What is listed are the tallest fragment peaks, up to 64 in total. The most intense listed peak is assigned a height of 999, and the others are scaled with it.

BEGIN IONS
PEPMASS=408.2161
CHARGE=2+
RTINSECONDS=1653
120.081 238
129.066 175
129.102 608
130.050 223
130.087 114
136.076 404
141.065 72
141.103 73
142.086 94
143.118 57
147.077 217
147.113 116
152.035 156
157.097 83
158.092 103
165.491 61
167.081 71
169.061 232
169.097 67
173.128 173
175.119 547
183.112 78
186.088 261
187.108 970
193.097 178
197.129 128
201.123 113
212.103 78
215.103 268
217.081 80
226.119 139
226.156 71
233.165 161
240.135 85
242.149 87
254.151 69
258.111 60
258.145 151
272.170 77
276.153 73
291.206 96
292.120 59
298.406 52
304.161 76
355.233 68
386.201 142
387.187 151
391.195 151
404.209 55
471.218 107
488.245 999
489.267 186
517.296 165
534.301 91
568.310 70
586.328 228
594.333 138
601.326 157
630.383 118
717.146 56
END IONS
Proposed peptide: DVIPSER
P(correct): 0.95
Share of listed intensity explained: 33% | Backbone bonds with an ion: 5 of 6 | Measured neutral mass: 814.418 Da
Assignments: 158.092 = y1-NH3, 175.119 = y1, 187.108 = a2, 215.103 = b2, 304.161 = y2, 391.195 = y3, 471.218 = y4-NH3, 488.245 = y4, 601.326 = y5

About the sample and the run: Sample details: material: conidial surface peptides (trypsin shaving); medium: potato dextrose agar. Proteolytic enzyme: trypsin. The mass spectrometer was Q Exactive HF.